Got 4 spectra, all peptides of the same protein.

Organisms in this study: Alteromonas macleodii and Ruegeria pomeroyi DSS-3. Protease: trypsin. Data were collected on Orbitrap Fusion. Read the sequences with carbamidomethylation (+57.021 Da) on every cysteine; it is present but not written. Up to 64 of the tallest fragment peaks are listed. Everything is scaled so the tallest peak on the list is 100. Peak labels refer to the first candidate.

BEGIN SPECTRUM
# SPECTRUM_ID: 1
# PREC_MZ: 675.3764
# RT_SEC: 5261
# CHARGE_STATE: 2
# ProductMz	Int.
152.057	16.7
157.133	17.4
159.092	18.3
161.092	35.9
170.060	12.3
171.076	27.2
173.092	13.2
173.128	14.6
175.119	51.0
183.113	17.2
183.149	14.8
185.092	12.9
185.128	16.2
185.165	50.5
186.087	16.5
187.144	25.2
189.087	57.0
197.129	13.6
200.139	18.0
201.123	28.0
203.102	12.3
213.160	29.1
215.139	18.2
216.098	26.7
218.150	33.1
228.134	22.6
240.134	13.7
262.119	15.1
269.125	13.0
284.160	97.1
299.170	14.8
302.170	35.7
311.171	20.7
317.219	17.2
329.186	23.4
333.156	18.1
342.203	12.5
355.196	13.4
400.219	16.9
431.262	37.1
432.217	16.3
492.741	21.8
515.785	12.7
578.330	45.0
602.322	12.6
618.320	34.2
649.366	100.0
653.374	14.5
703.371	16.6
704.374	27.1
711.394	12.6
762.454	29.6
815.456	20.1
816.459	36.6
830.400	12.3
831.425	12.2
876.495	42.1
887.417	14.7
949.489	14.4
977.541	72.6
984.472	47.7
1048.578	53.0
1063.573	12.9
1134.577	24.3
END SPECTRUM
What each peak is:
* 649.366 = y6
* 284.160 = b3-H2O
* 977.541 = y9
* 189.087 = b2
* 1048.578 = y10
* 578.330 = y5
* 876.495 = y8
* 431.262 = y4
* 161.092 = a2
* 302.170 = b3
* 218.150 = y2
* 762.454 = y7
* 201.123 = y2-NH3
* 171.076 = b2-H2O
* 216.098 = int TN
* 333.156 = int AFN
* 200.139 = y2-H2O
* 157.133 = int LA-CO
* 317.219 = y3
* 400.219 = int LATN
* 185.128 = int LA
* 262.119 = int FN
* 299.170 = int NIA
* 355.196 = b4-H2O
* 173.092 = int AT
* 515.785 = y10-H2O 2+
Match: TSLATNIAFNVAK
ID confidence: 99%
Apparently also in the isolation window: LNGADLLIVEPGPDGEEKR (3+), giving y1 175.119, b2 228.134, y5 618.320, y7 830.400, y8 887.417, y9 984.472

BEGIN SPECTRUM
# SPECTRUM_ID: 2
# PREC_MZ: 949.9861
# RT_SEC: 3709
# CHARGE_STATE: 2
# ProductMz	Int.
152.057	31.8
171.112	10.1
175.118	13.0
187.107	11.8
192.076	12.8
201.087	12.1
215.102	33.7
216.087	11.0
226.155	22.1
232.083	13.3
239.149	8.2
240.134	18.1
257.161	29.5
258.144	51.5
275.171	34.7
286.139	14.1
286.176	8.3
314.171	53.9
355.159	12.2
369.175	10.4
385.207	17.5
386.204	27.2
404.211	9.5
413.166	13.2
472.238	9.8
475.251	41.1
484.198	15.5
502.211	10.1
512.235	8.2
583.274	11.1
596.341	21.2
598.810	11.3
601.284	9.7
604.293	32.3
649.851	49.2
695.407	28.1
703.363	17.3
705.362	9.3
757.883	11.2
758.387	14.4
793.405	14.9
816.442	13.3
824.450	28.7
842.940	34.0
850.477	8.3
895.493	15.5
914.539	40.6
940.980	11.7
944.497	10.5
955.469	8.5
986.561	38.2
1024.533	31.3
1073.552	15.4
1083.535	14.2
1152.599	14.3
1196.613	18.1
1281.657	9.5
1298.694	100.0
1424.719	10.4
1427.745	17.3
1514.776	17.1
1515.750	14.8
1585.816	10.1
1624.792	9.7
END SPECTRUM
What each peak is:
* 1298.694 = y11
* 314.171 = b3
* 258.144 = y2-NH3
* 649.851 = y11 2+
* 475.251 = y4
* 275.171 = y2
* 842.940 = y15 2+
* 215.102 = b2
* 604.293 = y5
* 257.161 = y2-H2O
* 695.407 = int PKEQIV
* 386.204 = y3-H2O
* 226.155 = int PK
* 596.341 = int PKEQI
* 1196.613 = b11
* 385.207 = b4
* 703.363 = y6
* 1427.745 = y12
* 1514.776 = y13
* 1073.552 = y9
* 793.405 = y14 2+
* 758.387 = y13 2+ iso1
* 1083.535 = b10
* 286.139 = int DVA
* 816.442 = y7
* 201.087 = int EA
* 187.107 = a2
* 940.980 = parent-H2O 2+
* 598.810 = b11 2+
* 757.883 = y13 2+
* 583.274 = b6-H2O
* 944.497 = y8
* 1424.719 = b13
* 171.112 = int VA
* 1585.816 = y14
* 472.238 = b5
* 601.284 = b6
* 1624.792 = b15
* 1281.657 = y11-NH3
* 404.211 = y3
* 705.362 = y12-H2O 2+
* 955.469 = b9
* 286.176 = a3
Match: VDVASEPKEQIVEAEQK
ID confidence: 99%

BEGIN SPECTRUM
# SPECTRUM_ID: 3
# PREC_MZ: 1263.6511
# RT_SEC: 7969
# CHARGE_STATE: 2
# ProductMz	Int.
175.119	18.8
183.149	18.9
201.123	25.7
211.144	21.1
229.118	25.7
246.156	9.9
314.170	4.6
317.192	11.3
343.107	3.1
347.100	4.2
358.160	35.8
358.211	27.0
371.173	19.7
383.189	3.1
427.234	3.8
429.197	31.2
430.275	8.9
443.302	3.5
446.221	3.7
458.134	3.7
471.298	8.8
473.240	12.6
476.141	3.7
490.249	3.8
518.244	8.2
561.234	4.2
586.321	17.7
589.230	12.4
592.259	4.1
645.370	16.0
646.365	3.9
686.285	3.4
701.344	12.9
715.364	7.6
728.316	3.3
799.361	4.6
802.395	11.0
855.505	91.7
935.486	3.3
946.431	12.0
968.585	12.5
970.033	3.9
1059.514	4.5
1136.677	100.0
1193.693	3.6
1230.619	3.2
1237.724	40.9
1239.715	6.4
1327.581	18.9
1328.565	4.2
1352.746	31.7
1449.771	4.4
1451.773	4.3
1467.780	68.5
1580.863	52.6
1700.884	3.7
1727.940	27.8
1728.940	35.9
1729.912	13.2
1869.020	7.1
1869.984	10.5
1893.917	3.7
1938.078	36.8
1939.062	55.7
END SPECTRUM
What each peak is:
* 1136.677 = y11
* 855.505 = y8
* 1467.780 = y14
* 1580.863 = y15
* 1237.724 = y12
* 1938.078 = y18
* 1728.940 = y16 iso1
* 358.160 = b3
* 1352.746 = y13
* 429.197 = b4
* 1727.940 = y16
* 358.211 = int PLF
* 229.118 = b2
* 201.123 = a2
* 211.144 = int PL
* 371.173 = int CPL
* 183.149 = int PL-CO
* 175.119 = y1
* 586.321 = int PLFID
* 645.370 = y6
* 968.585 = y9
* 589.230 = b5
* 946.431 = b8
* 317.192 = y3
* 246.156 = y2
* 430.275 = y4
* 471.298 = int PLFI
* 518.244 = int CPLF
* 314.170 = int LEA
* 799.361 = b7
* 1059.514 = b9
* 1449.771 = y14-H2O
* 561.234 = a5
* 686.285 = b6
Match: DLEACPLFIDDTPALPISQLAAR
ID confidence: 99%

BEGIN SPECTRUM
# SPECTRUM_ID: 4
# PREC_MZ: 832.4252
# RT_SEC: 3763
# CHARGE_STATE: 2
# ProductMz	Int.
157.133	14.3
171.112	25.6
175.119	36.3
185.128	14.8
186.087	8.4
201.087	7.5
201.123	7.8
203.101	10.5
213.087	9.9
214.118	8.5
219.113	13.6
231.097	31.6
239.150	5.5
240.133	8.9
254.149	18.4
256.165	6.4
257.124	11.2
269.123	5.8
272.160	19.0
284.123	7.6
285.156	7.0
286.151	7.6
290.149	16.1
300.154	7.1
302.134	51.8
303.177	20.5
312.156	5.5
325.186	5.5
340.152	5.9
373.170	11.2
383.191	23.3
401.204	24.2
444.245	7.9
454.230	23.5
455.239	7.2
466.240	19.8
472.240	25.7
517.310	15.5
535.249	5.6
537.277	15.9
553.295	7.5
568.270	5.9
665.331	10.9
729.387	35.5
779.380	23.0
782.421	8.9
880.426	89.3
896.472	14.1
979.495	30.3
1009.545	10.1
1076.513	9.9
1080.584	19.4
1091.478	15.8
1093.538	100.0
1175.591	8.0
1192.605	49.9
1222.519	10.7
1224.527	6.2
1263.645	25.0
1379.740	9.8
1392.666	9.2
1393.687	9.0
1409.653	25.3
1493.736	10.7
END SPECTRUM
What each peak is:
* 1093.538 = y9
* 880.426 = y7
* 302.134 = int TEA
* 1192.605 = y10
* 175.119 = y1
* 231.097 = int TE
* 979.495 = y8
* 472.240 = b5
* 171.112 = b2
* 1263.645 = y11
* 401.204 = b4
* 454.230 = b5-H2O
* 383.191 = b4-H2O
* 779.380 = y6
* 303.177 = y2
* 466.240 = y3
* 272.160 = b3
* 254.149 = b3-H2O
* 537.277 = y4
* 665.331 = y5
* 1493.736 = y13
* 203.101 = int TE-CO
* 1076.513 = y9-NH3
* 213.087 = int TE-H2O
* 214.118 = int VN
* 444.245 = a5
* 201.123 = int VT
* 286.151 = y2-NH3
* 284.123 = int TEA-H2O
* 553.295 = b6-H2O
* 201.087 = int EA
* 300.154 = int EAV
* 285.156 = int AVN
Match: AVTEAVNVTNQAYQR
ID confidence: 99%

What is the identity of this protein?
Replicative DNA helicase (dnaB, Q5LQ41, Ruegeria pomeroyi).

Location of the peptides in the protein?
VDVASEPKEQIVEAEQK (142-158), AVTEAVNVTNQAYQR (178-192), TSLATNIAFNVAK (230-242), DLEACPLFIDDTPALPISQLAAR (309-331).

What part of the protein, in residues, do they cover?
14% coverage, from 68 of 496 residues.